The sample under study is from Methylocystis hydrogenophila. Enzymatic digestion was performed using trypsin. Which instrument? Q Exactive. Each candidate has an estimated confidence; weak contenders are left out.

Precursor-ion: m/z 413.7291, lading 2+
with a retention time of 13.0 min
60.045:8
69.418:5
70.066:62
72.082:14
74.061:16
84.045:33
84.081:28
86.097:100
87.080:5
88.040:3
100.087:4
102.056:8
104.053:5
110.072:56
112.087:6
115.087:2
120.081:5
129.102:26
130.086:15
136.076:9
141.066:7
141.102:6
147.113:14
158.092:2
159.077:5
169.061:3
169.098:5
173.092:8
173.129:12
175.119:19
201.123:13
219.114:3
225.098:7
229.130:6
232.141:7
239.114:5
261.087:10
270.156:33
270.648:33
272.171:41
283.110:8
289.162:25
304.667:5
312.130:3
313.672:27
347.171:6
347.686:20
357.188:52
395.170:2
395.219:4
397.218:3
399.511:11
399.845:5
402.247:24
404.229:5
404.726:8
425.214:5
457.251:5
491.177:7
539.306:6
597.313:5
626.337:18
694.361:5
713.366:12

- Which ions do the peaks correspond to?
  175.119 -> y1, 232.141 -> y2, 289.162 -> y3, 402.247 -> y4, 539.306 -> y5, 270.156 -> y5++, 626.337 -> y6, 313.672 -> y6++, 713.366 -> y7, 357.188 -> y7++, 201.123 -> b2, 425.214 -> b4, 158.092 -> y1-NH3, 304.667 -> y6-H2O++, 173.129 -> a2, 397.218 -> a4, 404.726 -> precursor-H2O++, 225.098 -> int(SH), 312.130 -> int(SSH), 60.045 -> imm S, 86.097 -> imm L/I, 110.072 -> imm H, 112.087 -> imm R-NH3

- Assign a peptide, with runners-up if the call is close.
  ISSHIGGR, 0.99

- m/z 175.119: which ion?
  At m/z 175.119: y1, corresponding to the last residue (R), charge 1+.